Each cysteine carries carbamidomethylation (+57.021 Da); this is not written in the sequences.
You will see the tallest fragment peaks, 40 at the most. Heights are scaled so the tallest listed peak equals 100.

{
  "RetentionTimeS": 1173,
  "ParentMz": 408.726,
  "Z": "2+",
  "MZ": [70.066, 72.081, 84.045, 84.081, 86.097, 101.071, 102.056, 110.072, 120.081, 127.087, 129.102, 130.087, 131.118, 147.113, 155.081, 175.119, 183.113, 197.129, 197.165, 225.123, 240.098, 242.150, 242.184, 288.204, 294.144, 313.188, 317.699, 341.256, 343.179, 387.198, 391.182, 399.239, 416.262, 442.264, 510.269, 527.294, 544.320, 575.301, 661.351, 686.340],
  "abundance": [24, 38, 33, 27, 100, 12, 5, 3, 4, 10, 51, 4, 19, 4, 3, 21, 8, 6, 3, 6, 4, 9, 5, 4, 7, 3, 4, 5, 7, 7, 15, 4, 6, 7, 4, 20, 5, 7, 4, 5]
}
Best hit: no confident match

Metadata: Taxonomy: Ursus arctos arctos. Sample conditions: material: blood plasma (EDTA); extract: 50K MWCO filter permeate. The protease used was trypsin. Spectra were recorded on Q Exactive HF using HCD fragmentation.